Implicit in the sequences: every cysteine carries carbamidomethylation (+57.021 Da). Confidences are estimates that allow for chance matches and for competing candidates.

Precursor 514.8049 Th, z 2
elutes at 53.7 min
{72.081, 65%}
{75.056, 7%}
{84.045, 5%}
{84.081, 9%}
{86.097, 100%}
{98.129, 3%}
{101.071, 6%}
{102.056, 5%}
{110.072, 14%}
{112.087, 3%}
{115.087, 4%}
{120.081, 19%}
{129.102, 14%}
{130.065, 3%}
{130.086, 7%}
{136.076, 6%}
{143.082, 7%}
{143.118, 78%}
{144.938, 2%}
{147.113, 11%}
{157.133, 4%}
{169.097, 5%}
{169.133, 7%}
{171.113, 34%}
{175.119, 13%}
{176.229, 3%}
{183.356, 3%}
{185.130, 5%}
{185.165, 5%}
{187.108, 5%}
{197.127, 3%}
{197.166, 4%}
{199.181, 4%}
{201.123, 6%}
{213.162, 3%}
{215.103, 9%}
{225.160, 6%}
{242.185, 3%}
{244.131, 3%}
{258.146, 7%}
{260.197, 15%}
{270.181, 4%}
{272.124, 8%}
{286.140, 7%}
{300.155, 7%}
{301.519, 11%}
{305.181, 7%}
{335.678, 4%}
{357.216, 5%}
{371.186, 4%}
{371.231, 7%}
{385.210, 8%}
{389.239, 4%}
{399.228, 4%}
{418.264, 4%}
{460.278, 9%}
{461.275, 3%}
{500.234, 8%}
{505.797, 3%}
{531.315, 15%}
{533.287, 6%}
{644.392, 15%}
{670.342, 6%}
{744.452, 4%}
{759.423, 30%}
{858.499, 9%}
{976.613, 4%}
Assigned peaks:
147.11: y1
260.20: y2
389.24: y3
460.28: y4
531.32: y5
644.39: y6
759.42: y7
858.50: y8
171.11: b2
270.18: b3
385.21: b4
129.10: y1-H2O
130.09: y1-NH3
371.23: y3-H2O
143.12: a2
242.19: a3
357.22: a4
505.80: precursor-H2O^2
115.09: AA-CO internal
143.08: AA internal
157.13: LA-CO internal
185.13: LA internal
185.17: LV-CO internal
187.11: VD-CO internal
213.16: LV internal
215.10: VD internal
272.12: AAE internal
300.16: DLA internal
72.08: imm V
84.05: imm E-H2O
84.08: imm K-NH3
86.10: imm L/I
102.06: imm E
Interpretation: GLVDLAAELK
Certainty: confident, 99%
Modifications: none | Formula: C46H81N11O15 | Intensity explained: 72% | Cleavages seen: 8 of 9 | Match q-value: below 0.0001

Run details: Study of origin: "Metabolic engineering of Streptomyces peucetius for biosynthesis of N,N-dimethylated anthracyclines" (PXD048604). The sample originates from Streptomyces peucetius subsp. caesius. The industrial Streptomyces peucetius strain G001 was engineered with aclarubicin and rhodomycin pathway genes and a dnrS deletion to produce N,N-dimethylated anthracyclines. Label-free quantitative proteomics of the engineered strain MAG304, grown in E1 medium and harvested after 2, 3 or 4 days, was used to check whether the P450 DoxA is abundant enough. The digesting enzyme was trypsin. Fragmentation was carried out by HCD, with Q Exactive HF as the instrument.